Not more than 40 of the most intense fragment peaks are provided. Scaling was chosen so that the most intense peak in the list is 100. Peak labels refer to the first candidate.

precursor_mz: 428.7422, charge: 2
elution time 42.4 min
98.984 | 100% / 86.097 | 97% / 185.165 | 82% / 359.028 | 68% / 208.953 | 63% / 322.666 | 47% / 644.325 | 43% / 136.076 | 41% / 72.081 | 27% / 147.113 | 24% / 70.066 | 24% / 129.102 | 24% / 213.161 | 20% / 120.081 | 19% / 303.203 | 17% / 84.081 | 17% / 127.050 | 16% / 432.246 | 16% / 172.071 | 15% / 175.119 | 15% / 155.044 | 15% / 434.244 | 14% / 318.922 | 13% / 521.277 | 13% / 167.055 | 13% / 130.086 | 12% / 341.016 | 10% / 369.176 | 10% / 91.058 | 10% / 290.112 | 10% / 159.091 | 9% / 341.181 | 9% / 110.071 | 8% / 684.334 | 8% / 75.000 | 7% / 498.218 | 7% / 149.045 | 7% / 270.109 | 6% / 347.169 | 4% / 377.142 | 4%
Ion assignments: 147.113: y1 +K | 432.246: y4 +GVE | 644.325: y6 +PD | 322.666: y6++ | 213.161: b2 +IV | 129.102: y1-H2O | 130.086: y1-NH3 | 185.165: a2 | 270.109: int. PDG | 369.176: int. VPDG | 498.218: int. PDGVE | 70.066: immonium P | 72.081: immonium V | 84.081: immonium K-NH3 | 86.097: immonium L/I
Sequence: IVPDGVEK
Assignment confidence: 90%
Modified residues: none; Precursor mass error: -0.4 ppm; Explained intensity: 47%; Taxon: Pseudomonas aeruginosa; Order not fixed by the main ion series: I1-V2, P3-D4, G5-E7
Likely interfering peptide: GNYSMGVK, charge 2, m/z 428.20; its peaks: 172.071: b2 | 303.203: y3 | 434.244: y4 | 521.277: y5 | 684.334: y6

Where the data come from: The sample comes from Pseudomonas aeruginosa PAO1. Sample conditions: strain: PAO1; material: cell lysate; medium: iron-starvation medium. Proteolysis was carried out with trypsin. The instrument was Q Exactive.